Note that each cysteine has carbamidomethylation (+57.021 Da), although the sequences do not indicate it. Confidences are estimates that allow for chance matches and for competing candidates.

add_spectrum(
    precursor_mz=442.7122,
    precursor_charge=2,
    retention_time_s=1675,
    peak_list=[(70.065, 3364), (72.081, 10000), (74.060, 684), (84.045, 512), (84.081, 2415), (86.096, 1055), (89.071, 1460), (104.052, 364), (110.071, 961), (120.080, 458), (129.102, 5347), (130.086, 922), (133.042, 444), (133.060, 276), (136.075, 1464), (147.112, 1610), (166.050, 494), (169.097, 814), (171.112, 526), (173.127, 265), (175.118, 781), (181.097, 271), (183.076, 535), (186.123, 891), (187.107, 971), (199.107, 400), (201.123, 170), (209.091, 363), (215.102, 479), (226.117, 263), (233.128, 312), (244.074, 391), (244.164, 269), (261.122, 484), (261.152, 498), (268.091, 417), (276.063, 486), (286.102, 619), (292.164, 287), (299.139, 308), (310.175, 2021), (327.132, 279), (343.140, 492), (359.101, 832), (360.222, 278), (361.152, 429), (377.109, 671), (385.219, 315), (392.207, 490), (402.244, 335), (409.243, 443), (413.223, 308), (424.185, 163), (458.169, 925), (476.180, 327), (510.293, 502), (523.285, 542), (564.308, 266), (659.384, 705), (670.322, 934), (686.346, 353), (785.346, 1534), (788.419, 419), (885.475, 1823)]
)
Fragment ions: Imm-V = 72.081, y1-H2O = 129.102, Imm-K-NH3 = 84.081, y2 = 310.175, y1 = 147.112, y6 = 785.346, Imm-Y = 136.075, a2 = 187.107, y5 = 670.322, b4-H2O = 458.169, y1-NH3 = 130.086, internal-DCT-H2O = 359.101, Imm-T = 74.060, internal-DCT = 377.109, y4 = 510.293, internal-CTV-H2O = 343.140, b2 = 215.102, Imm-C(cam) = 133.042, y3 = 409.243, internal-CTV = 361.152, b4 = 476.180, y2-H2O = 292.164
Hits:
* VDCTVYK [99%]
Mods: only the fixed ones; Elemental formula: C38H61N9O13S; Share of listed intensity explained: 58%; Observed mass: 883.410 Da; Order not fixed by the main ion series: none

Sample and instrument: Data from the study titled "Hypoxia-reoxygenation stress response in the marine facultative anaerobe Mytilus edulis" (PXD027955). Origin (species): Mytilus edulis. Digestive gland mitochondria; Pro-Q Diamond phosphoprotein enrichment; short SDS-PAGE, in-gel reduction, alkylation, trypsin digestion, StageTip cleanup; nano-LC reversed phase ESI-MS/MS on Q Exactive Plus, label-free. Recorded for this sample: material: digestive gland mitochondria; extract: phosphoprotein enrichment; treatment: hypoxia-reoxygenation (10 min anoxia, 15 min reoxygenation). The peptides result from digestion with trypsin.